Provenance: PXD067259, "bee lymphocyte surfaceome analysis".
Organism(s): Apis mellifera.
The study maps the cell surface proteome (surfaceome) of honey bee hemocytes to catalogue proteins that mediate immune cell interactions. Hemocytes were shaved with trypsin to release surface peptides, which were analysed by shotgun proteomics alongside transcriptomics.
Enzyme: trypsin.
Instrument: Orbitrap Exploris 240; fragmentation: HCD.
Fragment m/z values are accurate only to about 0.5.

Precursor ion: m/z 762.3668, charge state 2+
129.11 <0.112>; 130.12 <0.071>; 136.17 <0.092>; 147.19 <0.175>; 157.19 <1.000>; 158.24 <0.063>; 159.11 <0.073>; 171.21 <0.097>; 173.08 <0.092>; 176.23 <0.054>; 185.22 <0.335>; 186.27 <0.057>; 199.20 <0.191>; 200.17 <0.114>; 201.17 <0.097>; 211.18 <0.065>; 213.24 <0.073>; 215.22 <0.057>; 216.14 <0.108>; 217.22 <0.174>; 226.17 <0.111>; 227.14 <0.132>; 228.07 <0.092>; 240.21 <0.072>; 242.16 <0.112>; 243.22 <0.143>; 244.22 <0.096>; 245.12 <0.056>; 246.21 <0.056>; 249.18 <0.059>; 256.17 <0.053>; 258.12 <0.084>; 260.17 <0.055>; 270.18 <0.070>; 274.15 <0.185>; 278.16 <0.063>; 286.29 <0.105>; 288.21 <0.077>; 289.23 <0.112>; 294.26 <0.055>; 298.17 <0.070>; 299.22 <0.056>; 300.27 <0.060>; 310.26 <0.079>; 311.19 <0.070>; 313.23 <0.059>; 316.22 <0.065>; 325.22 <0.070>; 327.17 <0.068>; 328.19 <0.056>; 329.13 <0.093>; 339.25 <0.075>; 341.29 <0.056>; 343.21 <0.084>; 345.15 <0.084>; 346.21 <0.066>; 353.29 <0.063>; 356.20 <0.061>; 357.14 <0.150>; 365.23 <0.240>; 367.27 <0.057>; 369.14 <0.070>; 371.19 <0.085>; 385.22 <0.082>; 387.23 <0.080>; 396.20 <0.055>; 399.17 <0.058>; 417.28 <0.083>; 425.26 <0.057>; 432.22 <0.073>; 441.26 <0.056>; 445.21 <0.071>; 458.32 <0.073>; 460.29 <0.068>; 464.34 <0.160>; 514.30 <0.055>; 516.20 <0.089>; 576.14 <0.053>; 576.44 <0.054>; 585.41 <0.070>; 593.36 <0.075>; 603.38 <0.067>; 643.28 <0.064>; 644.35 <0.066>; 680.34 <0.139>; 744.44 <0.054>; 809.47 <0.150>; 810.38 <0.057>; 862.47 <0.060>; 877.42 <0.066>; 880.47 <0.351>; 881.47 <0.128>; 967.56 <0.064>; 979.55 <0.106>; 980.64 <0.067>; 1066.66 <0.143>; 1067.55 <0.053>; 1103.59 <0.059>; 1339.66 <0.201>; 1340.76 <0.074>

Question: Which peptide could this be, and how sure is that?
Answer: AIGDTSVAESEVSMK (0.99)

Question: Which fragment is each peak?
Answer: y1 = 147.19; y2 = 278.16; y3 = 365.23; y4 = 464.34; y5 = 593.36; y6 = 680.34; y7 = 809.47; y8 = 880.47; y9 = 979.55; y10 = 1066.66; y13 = 1339.66; b2 = 185.22; b3 = 242.16; b4 = 357.14; b5 = 458.32; b7 = 644.35; y1-18 = 129.11; y2-18 = 260.17; y8-18 = 862.47; b4-18 = 339.25; a2 = 157.19; y7 isotope = 810.38; y8 isotope = 881.47; y9 isotope = 980.64; y10 isotope = 1067.55; y13 isotope = 1340.76

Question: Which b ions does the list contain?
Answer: b2, b3, b4, b5 and b7.